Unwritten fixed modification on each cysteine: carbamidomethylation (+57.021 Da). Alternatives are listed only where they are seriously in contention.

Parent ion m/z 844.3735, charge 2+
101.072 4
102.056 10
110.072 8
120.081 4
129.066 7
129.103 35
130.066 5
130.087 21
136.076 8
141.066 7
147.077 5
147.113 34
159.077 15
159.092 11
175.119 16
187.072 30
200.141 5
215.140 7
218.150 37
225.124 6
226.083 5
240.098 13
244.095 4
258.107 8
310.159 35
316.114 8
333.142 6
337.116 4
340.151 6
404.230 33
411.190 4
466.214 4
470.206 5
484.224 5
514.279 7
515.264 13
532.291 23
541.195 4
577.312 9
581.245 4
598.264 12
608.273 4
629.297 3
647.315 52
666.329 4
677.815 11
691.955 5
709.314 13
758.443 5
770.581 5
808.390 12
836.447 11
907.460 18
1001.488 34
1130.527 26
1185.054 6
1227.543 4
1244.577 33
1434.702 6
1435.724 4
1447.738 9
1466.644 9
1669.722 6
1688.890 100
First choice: GEEQNEK(bio)DQWAK, probability 90%
Elemental formula: C71H106N20O26S
Backbone bonds with an ion: 10 of 11
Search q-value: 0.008
Protein: Sodium stibogluconate resistance protein (Tb07.27E10.660, Q57ZF5)
Residues: 68-79
Measured neutral mass: 1686.732 Da
Fragment ions: 147.113: y(1)+ | 218.150: y(2)+ | 404.230: y(3)+ | 532.291: y(4)+ | 647.315: y(5)+ | 1001.488: y(6)+ | 1130.527: y(7)+ | 1244.577: y(8)+ | 187.072: b(2)+ | 316.114: b(3)+ | 129.103: y(1)-H2O+ | 130.087: y(1)-NH3+ | 200.141: y(2)-H2O+ | 514.279: y(4)-H2O+ | 515.264: y(4)-NH3+ | 1227.543: y(8)-NH3+ | 677.815: y(9)-H2O++ | 541.195: b(5)-NH3+ | 159.077: a(2)+ | 226.083: NE-H2O internal | 240.098: EQ-H2O internal | 244.095: NE internal | 258.107: EQ internal | 466.214: EK(bio)-H2O internal | 470.206: K(bio)D internal | 484.224: EK(bio) internal | 598.264: NEK(bio) internal | 101.072: imm(Q) | 102.056: imm(E) | 159.092: imm(W)

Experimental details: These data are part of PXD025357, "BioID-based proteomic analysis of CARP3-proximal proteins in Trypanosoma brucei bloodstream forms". Sample organism: Trypanosoma brucei. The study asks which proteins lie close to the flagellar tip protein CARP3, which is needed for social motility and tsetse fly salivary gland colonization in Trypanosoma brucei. Conditions of this sample: material: cells; time: bloodstream form. Cleaved with trypsin. MS/MS acquired on Q Exactive. Note that fragments of known charge are reported as if singly charged.